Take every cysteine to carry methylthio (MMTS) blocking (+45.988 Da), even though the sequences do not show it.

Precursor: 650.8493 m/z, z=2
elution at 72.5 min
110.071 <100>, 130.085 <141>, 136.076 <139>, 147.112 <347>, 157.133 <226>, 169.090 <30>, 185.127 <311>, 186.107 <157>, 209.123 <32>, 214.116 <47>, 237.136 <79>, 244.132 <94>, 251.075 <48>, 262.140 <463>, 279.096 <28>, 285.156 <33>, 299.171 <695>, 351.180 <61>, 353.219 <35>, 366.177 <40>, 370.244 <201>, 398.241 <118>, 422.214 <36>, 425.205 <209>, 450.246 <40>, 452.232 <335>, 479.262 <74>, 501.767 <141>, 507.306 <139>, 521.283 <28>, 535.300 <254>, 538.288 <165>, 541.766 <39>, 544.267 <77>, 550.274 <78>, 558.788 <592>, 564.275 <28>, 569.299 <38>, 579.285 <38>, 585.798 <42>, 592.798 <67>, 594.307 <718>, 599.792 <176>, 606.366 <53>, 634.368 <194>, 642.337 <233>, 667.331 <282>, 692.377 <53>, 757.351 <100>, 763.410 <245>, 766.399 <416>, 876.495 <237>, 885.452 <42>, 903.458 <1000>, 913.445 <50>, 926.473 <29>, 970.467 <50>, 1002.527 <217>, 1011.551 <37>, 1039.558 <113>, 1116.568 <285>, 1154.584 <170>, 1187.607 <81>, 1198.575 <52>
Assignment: LANVHVELYDK (99%)
Elemental formula: C59H93N15O18
Precursor mass error: +1.3 ppm
Intensity explained: 88%
Bonds covered: 10 of 10
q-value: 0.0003
Species: Heligmosomoides polygyrus
Precursor neutral mass: 1299.684 Da
Residues whose order the peaks leave open: none
Annotation: 110.071 = H immonium | 130.085 = y1-NH3 | 136.076 = Y immonium | 147.112 = y1 | 157.133 = a2 | 185.127 = b2 | 237.136 = internal VH | 244.132 = y2-H2O | 262.140 = y2 | 279.096 = internal YD | 285.156 = internal ANV | 299.171 = b3 | 351.180 = internal NVH | 366.177 = internal HVE | 370.244 = a4 | 398.241 = b4 | 422.214 = internal ANVH | 425.205 = y3 | 450.246 = internal NVHV | 452.232 = y7^2+ | 479.262 = internal HVEL | 501.767 = y8^2+ | 507.306 = a5 | 535.300 = b5 | 538.288 = y4 | 550.274 = y9-NH3^2+ | 558.788 = y9^2+ | 585.798 = y10-NH3^2+ | 594.307 = y10^2+ | 634.368 = b6 | 642.337 = prec-NH3^2+ | 667.331 = y5 | 763.410 = b7 | 766.399 = y6 | 876.495 = b8 | 885.452 = y7-H2O | 903.458 = y7 | 1002.527 = y8 | 1039.558 = b9 | 1116.568 = y9 | 1154.584 = b10 | 1187.607 = y10

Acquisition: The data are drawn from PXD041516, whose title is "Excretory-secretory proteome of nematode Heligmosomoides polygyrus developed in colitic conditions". The sample derives from Heligmosomoides polygyrus bakeri. Sample details: material: excretory-secretory products; time: L4 stage (6 days post infection). Protein cleavage by trypsin. MS/MS acquired on LTQ Orbitrap Elite.